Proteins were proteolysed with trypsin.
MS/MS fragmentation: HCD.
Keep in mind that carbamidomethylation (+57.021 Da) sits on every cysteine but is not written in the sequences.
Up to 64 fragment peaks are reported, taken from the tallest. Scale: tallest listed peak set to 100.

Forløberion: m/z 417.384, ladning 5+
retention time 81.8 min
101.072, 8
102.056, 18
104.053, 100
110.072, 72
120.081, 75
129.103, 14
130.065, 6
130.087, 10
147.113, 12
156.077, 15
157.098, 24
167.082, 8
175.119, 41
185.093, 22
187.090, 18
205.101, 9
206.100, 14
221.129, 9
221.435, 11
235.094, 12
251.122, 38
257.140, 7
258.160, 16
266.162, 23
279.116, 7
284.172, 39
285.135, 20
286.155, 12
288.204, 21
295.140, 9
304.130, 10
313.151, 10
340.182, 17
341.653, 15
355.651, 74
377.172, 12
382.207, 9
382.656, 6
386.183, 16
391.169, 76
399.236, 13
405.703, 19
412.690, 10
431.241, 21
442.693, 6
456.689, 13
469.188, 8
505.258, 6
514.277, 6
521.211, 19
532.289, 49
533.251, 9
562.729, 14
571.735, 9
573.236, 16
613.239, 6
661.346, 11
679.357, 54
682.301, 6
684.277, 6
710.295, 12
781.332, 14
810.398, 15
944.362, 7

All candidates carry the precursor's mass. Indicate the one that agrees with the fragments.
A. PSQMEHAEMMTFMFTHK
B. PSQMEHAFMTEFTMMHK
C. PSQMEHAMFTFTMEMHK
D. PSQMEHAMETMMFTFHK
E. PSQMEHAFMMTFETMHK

Option D: PSQMEHAMETMMFTFHK.

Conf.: almost certain
Ion assignments:
104.05	immonium M
391.17	b7++
120.08	immonium F
355.65	b6++
110.07	immonium H
679.36	y5+
532.29	y4+
284.17	y2+
251.12	MF-CO internal
157.10	a2+
266.16	y2-H2O+
185.09	b2+
431.24	y3+
285.14	FH internal
521.21	b9++
405.70	y6++
102.06	immonium E
340.18	y5++
386.18	TFH internal
573.24	b5+
810.40	y6+
129.10	y1-H2O+
562.73	b10-H2O++
781.33	b7+
456.69	b8++
710.30	b6+
147.11	y1+
661.35	y5-H2O+
313.15	b3+
130.09	y1-NH3+
295.14	b3-H2O+
571.74	b10++
533.25	FTFH internal
101.07	immonium Q
167.08	b2-H2O+
469.19	MEHA internal
279.12	MF internal
257.14	FH-CO internal
382.66	b7-NH3++
514.28	y4-H2O+
682.30	a6+